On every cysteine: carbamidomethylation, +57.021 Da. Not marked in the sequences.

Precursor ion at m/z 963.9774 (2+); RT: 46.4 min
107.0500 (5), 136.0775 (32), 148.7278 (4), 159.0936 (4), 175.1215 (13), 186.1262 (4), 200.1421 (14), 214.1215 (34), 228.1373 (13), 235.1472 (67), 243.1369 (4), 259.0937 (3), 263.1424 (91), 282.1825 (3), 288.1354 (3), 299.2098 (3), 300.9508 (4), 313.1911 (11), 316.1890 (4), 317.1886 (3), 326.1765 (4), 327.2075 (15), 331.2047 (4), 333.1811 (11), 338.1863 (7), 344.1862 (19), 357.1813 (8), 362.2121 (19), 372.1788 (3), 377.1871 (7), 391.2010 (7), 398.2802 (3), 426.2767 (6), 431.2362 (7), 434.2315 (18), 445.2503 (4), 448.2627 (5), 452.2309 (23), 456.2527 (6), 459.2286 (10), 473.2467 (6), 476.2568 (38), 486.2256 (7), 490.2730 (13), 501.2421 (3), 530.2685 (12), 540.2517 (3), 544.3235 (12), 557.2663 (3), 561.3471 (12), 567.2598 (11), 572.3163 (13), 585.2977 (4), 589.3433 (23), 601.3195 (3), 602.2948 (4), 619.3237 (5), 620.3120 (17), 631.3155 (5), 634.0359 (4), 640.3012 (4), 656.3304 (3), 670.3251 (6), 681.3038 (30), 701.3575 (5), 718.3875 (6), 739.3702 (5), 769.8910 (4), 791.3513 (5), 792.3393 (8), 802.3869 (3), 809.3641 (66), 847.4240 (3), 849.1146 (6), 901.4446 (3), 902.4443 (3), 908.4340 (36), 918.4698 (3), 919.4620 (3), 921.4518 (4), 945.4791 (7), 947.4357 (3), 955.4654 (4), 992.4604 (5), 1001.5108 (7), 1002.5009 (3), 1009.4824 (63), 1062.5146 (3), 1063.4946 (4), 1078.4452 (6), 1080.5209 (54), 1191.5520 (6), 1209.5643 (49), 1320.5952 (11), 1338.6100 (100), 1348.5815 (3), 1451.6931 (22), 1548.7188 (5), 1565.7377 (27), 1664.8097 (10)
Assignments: 1338.6100 (y11), 263.1424 (b2), 235.1472 (a2), 809.3641 (y6), 1009.4824 (y8), 1080.5209 (y9), 1209.5643 (y10), 476.2568 (b4), 908.4340 (y7), 214.1215 (int VN), 136.0775 (imm Y), 681.3038 (y5), 1565.7377 (y13), 452.2309 (y3), 589.3433 (b5), 1451.6931 (y12), 362.2121 (b3), 327.2075 (int VNI), 200.1421 (int NI-CO), 175.1215 (y1), 572.3163 (b5-NH3), 228.1373 (int NI), 561.3471 (a5), 567.2598 (y4), 1320.5952 (y11-H2O), 313.1911 (int VVN), 1664.8097 (y14), 459.2286 (b4-NH3), 792.3393 (y6-NH3), 357.1813 (int NIE), 486.2256 (int NIEE), 338.1863 (y2), 1001.5108 (b9-H2O), 1191.5520 (y10-H2O), 718.3875 (b6), 456.2527 (int VNIE), 426.2767 (int VVNI), 992.4604 (y8-NH3), 701.3575 (b6-NH3), 448.2627 (a4), 1548.7188 (y13-NH3), 791.3513 (y6-H2O), 186.1262 (int VN-CO), 955.4654 (precursor-NH3(2+)), 1063.4946 (y9-NH3), 243.1369 (int IE), 918.4698 (b8), 847.4240 (b7), 902.4443 (b8-NH3 13C), 901.4446 (b8-NH3), 1062.5146 (y9-H2O), 259.0937 (int EE), 372.1788 (int IEE)
Best candidate: YVVNIEEATVQNDNYR, probability 0.99
Mods: none
Elemental formula: C83H127N23O30
Calculated monoisotopic mass: 1925.9119 Da
Matched intensity: 79%
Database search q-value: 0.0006
From protein: Cupin type-2 domain-containing protein (BN424_mp0067, A0A1Z5AYQ9)
Residues: 13-28
Neutral mass: 1925.940 Da
Order not shown by the fragments: Y1-V2

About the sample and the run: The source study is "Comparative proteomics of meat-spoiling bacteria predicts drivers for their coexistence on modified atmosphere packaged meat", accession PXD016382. The proteins were cleaved with trypsin. Data were collected with HCD fragmentation on Q Exactive HF-X.